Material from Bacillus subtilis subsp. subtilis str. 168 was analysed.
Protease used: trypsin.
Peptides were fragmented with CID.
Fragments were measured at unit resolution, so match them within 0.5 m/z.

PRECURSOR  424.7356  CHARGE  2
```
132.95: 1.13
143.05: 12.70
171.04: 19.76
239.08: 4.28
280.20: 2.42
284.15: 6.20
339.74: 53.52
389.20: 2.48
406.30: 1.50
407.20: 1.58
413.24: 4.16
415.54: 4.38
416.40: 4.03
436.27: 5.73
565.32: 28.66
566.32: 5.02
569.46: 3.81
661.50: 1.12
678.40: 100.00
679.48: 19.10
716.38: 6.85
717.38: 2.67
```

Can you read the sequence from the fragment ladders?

The precursor m/z of 424.7356 at charge 2+ translates to a neutral mass of 847.457 Da.

y-ion series, C-terminus onward, starting at 19.018 (water plus a proton):
y2 280.20: +261.18 = a gap that could be C(+57.02) + T, or F + N, or M(+15.99) + N
y3 436.27: +156.07 = R
y4 565.32: +129.05 = E
y5 678.40: +113.08 = L/I
What is left from the last y ion to MH+: 170.06 = a gap that could be A + V, or G + L/I

b ions in order from the N-terminus, measured from a proton (1.007):
b2 171.04: +170.03 = a gap that could be A + V, or G + L/I
b3 284.15: +113.11 = L/I
b4 413.24: +129.09 = E
b5 569.46: +156.22 = R
b6 716.38: +146.92 = F
Last b -> MH+ - H2O (whole peptide): 114.07 = N

Partial sequence: [170.03]LERFN. Any L could be I.

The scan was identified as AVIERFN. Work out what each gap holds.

170.03 Da is AV, whose residues add up to 170.106.
Whole peptide: calculated 847.455 Da, measured 847.457.

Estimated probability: 99%
Fragment ions: a2 143.05 | b2 171.04 | y2 280.20 | b3 284.15 | y5++ 339.74 | y6++ 389.20 | b4 413.24 | y3 436.27 | y4 565.32 | y4 M+1 566.32 | b5 569.46 | y5 678.40 | y5 M+1 679.48 | b6 716.38 | b6 M+1 717.38